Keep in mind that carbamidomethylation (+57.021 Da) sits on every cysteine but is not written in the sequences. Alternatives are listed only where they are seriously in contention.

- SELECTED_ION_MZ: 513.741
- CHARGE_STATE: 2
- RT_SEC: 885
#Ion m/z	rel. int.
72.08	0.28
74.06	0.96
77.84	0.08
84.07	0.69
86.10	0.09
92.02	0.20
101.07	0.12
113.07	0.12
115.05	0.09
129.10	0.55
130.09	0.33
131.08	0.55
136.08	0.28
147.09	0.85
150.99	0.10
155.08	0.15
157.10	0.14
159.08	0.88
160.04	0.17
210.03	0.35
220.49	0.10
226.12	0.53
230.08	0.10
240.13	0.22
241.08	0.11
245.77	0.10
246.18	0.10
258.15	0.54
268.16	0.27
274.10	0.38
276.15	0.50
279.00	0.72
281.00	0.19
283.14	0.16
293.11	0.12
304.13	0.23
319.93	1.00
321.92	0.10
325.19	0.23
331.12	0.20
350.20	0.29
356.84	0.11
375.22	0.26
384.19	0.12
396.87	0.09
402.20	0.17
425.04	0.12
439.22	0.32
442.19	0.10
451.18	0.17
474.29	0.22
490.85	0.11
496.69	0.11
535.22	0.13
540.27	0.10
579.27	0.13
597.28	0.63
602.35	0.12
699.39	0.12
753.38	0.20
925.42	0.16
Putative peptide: TGDGVGTYEK
P(correct): 99%
Could also be: nothing close
Chemical formula: C43H67N11O18
Intensity explained: 44%
Cleavages seen: 8 of 9
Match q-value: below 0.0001
Protein match: Sugar ABC transporter, sugar-binding protein (SP_1683, A0A0H2URD1)
Taxon: Streptococcus pneumoniae
Observed mass: 1025.467 Da
Stretches of unproven order: E9-K10
Peak identities:
| m/z | ion |
|---|---|
| 72.08 | immonium V |
| 74.06 | a1 |
| 129.10 | y1-H2O |
| 130.09 | y1-NH3 |
| 131.08 | a2 |
| 136.08 | immonium Y |
| 159.08 | b2 |
| 230.08 | internal GDG |
| 258.15 | y2-H2O |
| 274.10 | b3 |
| 276.15 | y2 |
| 331.12 | b4 |
| 439.22 | y3 |
| 451.18 | internal GTYE |
| 540.27 | y4 |
| 579.27 | y5-H2O |
| 597.28 | y5 |
| 753.38 | y7 |
| 925.42 | y9 |

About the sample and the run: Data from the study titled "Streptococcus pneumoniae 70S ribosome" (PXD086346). Sample species: Streptococcus pneumoniae TIGR4. Sample conditions: strain: TIGR4; material: purified 70S ribosome; genotype: wild type; extract: in-gel trypsin digest, three gel slices. Proteins were digested with trypsin. The experiment used Q Exactive HF as its mass spectrometer.